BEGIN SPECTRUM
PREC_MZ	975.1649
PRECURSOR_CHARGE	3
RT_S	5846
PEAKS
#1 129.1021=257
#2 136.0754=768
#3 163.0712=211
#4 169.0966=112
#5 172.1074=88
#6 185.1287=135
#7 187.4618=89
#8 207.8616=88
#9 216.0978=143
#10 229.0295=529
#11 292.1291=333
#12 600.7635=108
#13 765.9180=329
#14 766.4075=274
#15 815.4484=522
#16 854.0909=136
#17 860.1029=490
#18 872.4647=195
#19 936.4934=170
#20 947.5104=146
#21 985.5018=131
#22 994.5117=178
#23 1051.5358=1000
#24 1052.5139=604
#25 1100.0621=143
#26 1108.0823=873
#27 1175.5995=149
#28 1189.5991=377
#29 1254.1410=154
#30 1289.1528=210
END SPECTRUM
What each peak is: 163.0712 y2 +SG; 765.9180 b14^2; 815.4484 b15^2 +V; 872.4647 b16^2 +N; 936.4934 b17^2 +Q; 1051.5358 b19^2 +DD; 1108.0823 b20^2 +L; 1189.5991 b21^2 +Y; 1289.1528 b23^2 +QA; 216.0978 y3-H2O; 985.5018 b18-NH3^2; 185.1287 internal-AL; 292.1291 internal-YQ; 136.0754 imm Y
Best match: KETAVFINISRGDVVNQDDLYQALASG - fairly confident, 90%
Theoretical neutral mass: 2922.4723 Da
Mass error: +0.2 ppm
Cleavages seen: 9 of 26
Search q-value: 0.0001
Taxon: Homo sapiens

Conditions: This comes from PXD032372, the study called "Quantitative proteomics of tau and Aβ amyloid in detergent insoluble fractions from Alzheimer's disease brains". Sample origin: Homo sapiens. Sample conditions: material: frontal cortex; clinical group: Alzheimer's disease. Proteolytic enzyme: Lys-N. Instrument used: Orbitrap Eclipse. Fragmentation used: HCD.